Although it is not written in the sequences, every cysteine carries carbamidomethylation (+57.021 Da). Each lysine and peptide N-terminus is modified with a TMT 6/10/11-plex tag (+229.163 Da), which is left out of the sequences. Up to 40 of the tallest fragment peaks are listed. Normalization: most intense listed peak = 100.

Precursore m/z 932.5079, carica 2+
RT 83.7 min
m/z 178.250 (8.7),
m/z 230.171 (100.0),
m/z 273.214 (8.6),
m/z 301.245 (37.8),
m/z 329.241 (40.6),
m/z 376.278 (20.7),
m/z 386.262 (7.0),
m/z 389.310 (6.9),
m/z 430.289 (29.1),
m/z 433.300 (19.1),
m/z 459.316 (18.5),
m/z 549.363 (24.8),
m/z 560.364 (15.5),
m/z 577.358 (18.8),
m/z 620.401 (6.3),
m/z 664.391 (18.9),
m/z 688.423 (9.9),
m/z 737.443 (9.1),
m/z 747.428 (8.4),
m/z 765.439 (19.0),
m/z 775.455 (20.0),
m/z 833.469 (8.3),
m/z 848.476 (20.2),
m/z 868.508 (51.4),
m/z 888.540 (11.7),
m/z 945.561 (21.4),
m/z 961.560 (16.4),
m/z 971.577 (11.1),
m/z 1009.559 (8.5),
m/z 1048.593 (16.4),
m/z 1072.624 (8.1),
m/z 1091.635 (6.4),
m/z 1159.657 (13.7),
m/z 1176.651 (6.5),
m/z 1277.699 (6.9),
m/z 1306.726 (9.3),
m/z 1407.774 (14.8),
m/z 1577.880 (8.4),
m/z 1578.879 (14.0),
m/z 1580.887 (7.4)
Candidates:
#1 VTFSTM[Oxidation]LSQTM[Oxidation]K (near certain)
Theoretical neutral mass: 1862.9888 Da; Explained intensity: 66%; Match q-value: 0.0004; Source protein: Flagellar hook protein FlgE (Dhaf_4124, B8FTP1)
Marked peaks:
m/z 178.250 (8.7) <unknown>,
m/z 230.171 (100.0) <whole tag>,
m/z 273.214 (8.6) <unknown>,
m/z 301.245 (37.8) <a1>,
m/z 329.241 (40.6) <b1>,
m/z 376.278 (20.7) <y1>,
m/z 386.262 (7.0) <unknown>,
m/z 389.310 (6.9) <unknown>,
m/z 430.289 (29.1) <b2>,
m/z 433.300 (19.1) <unknown>,
m/z 459.316 (18.5) <y2-CH4SO>,
m/z 549.363 (24.8) <a3>,
m/z 560.364 (15.5) <y3-CH4SO>,
m/z 577.358 (18.8) <b3>,
m/z 620.401 (6.3) <unknown>,
m/z 664.391 (18.9) <b4>,
m/z 688.423 (9.9) <y4-CH4SO>,
m/z 737.443 (9.1) <a5>,
m/z 747.428 (8.4) <b5-H2O>,
m/z 765.439 (19.0) <b5>,
m/z 775.455 (20.0) <y5-CH4SO>,
m/z 833.469 (8.3) <unknown>,
m/z 848.476 (20.2) <b6-CH4SO>,
m/z 868.508 (51.4) <unknown>,
m/z 888.540 (11.7) <y6-CH4SO>,
m/z 945.561 (21.4) <unknown>,
m/z 961.560 (16.4) <b7-CH4SO>,
m/z 971.577 (11.1) <unknown>,
m/z 1009.559 (8.5) <unknown>,
m/z 1048.593 (16.4) <b8-CH4SO>,
m/z 1072.624 (8.1) <unknown>,
m/z 1091.635 (6.4) <unknown>,
m/z 1159.657 (13.7) <unknown>,
m/z 1176.651 (6.5) <b9-CH4SO>,
m/z 1277.699 (6.9) <b10-CH4SO>,
m/z 1306.726 (9.3) <unknown>,
m/z 1407.774 (14.8) <unknown>,
m/z 1577.880 (8.4) <unknown>,
m/z 1578.879 (14.0) <unknown>,
m/z 1580.887 (7.4) <unknown>

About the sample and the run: Biological source: Desulfitobacterium hafniense DCB-2. Experimental condition: strain: DCB-2; material: cells; extract: OFF-Gel peptide fraction; fraction: 12. Digested with trypsin. Tandem mass spectra were obtained on Orbitrap Fusion Lumos by means of HCD fragmentation.